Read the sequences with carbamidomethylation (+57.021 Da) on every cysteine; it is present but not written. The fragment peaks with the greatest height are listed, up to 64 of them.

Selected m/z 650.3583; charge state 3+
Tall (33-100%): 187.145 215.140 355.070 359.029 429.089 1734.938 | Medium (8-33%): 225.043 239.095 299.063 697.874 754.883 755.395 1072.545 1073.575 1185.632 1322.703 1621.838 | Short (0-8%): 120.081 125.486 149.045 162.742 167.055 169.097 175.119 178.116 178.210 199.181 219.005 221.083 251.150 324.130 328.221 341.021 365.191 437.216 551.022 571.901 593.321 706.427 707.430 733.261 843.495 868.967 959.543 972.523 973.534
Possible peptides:
- TILLN[Deamidated]AHINDHFLSLAR (85%)
Molecular formula: C88H141N25O25; Error: +0.0 ppm; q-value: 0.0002; Measured neutral mass: 1948.053 Da; Residues the ladder does not order: T1-I2, N5-A6, N9-D10, F12-A16
Peaks accounted for:
- a2, 187.145
- y15, 1734.938
- b2, 215.140
- y14, 1621.838
- y11, 1322.703
- y9, 1072.545
- y10, 1185.632
- y13^2, 754.883
- y7, 843.495
- b9-H2O, 973.534
- int. N[Deamidated]AH, 324.130
- y10^2, 593.321
- int. LN[Deamidated]AH, 437.216
- b3, 328.221
- F immonium, 120.081
- y6, 706.427
- int. HIN, 365.191
- y1, 175.119

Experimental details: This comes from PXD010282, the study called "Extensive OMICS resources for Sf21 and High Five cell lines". The study covers Spodoptera frugiperda and Trichoplusia ni. Experimental condition: strain: High Five; material: cells; extract: tryptic peptides, high pH reversed-phase prefractionated; method: MaxQuant Andromeda peak list, HCD FTMS. The protein sample was treated with trypsin for digestion. Fragments with a clear isotope pattern were recalculated as singly charged ions.